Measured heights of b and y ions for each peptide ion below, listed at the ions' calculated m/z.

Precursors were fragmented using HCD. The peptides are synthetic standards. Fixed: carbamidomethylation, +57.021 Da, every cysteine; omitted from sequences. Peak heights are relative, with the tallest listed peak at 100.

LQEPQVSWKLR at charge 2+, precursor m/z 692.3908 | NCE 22
175.119 7 y1
242.150 62 b2
288.203 7 y2
371.193 69 b3
416.298 6 y3
468.245 1 b4
507.298 57 y8²⁺
571.819 57 y9²⁺
596.304 2 b5
602.377 4 y4
635.849 17 y10²⁺
689.409 22 y5
695.372 10 b6
782.404 2 b7
788.478 5 y6
916.536 2 y7
968.484 2 b8
1013.589 100 y8
1096.579 1 b9
1142.632 42 y9
1209.663 4 b10

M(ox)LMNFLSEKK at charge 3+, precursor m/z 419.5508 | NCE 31
147.113 31 y1
261.127 12 b2
275.208 42 y2
404.250 7 y3
491.282 100 y4
506.210 10 b4
604.366 22 y5
653.279 15 b5
865.478 7 y7

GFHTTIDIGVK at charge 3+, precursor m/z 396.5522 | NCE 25
147.113 27 y1
152.105 1 y3²⁺
205.097 1 b2
208.647 7 y4²⁺
222.106 1 b4²⁺
246.181 7 y2
266.160 2 y5²⁺
272.629 3 b5²⁺
303.203 76 y3
322.703 2 y6²⁺
329.171 1 b6²⁺
342.156 12 b3
386.685 7 b7²⁺
416.287 46 y4
443.204 9 b4
471.738 1 b9²⁺
492.280 2 y9²⁺
531.314 100 y5
544.251 26 b5
565.814 1 y10²⁺
644.398 6 y6
657.336 4 b6
745.445 1 y7
772.362 23 b7
846.493 1 y8
942.468 1 b9

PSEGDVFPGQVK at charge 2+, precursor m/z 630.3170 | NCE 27
147.113 9 y1
185.092 49 b2
246.181 9 y2
314.135 18 b3
371.156 6 b4
374.240 2 y3
431.261 5 y4
486.183 40 b5
528.314 100 y5
581.791 2 y11²⁺
585.251 16 b6
675.382 61 y6
732.320 23 b7
774.451 35 y7
886.394 2 b9
889.478 16 y8
946.499 53 y9
1014.453 8 b10
1075.542 55 y10
1113.521 8 b11
1162.574 77 y11

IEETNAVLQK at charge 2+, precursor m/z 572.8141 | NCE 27
147.113 29 y1
243.134 71 b2
275.171 12 y2
372.177 10 b3
388.255 19 y3
558.361 10 y5
672.404 13 y6
773.452 31 y7
902.494 100 y8
1031.537 32 y9

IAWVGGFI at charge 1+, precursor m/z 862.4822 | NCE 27
185.128 6 b2
279.170 7 y2
336.192 2 y3
371.208 100 b3
393.213 6 y4
470.276 28 b4
492.282 28 y5
527.298 12 b5
584.319 16 b6
678.361 25 y6
731.388 26 b7
749.398 3 y7

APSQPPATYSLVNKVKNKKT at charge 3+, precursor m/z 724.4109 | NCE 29
120.066 2 y1
169.097 42 b2
248.160 16 y2
256.129 19 b3
376.255 5 y3
384.188 53 b4
481.241 5 b5
490.298 9 y4
618.393 7 y5
717.462 5 y6
761.951 3 y13²⁺
845.557 2 y7
845.996 16 y15²⁺
894.523 100 y16²⁺
959.600 8 y8
1000.473 3 b10
1002.068 5 y18²⁺
1058.668 4 y9
1258.784 3 y11

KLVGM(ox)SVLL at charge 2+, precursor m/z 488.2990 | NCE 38
132.102 100 y1
242.186 13 b2
245.186 68 y2
273.159 17 b5²⁺
316.675 6 b6²⁺
341.255 41 b3
398.276 25 b4
545.312 40 b5
632.344 83 b6
731.412 50 b7
844.496 8 b8

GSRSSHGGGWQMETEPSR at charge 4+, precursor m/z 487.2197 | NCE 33
175.119 16 y1
180.106 9 y3²⁺
262.151 6 y2
359.204 100 y3
392.178 1 b9²⁺
410.181 9 b12³⁺
486.877 7 b14³⁺
488.246 54 y4
589.294 50 y5
612.285 1 b6
614.767 10 b12²⁺
639.283 1 y11²⁺
679.289 4 b13²⁺
718.337 20 y6
729.813 1 b14²⁺
783.349 2 b9
849.377 1 y7

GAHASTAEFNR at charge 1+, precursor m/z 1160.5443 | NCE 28
175.119 25 y1
266.125 29 b3
337.162 44 b4
424.194 22 b5
436.230 100 y3
525.242 22 b6
565.273 25 y4
596.279 49 b7
725.321 74 b8
737.358 19 y6
824.390 21 y7
872.390 42 b9
986.433 81 b10

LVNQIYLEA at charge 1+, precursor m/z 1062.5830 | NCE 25
213.160 5 b2
219.098 2 y2
327.203 10 b3
332.182 3 y3
455.261 96 b4
495.245 5 y4
568.345 100 b5
608.329 5 y5
731.409 71 b6
736.388 4 y6
844.493 45 b7
850.430 4 y7
973.535 35 b8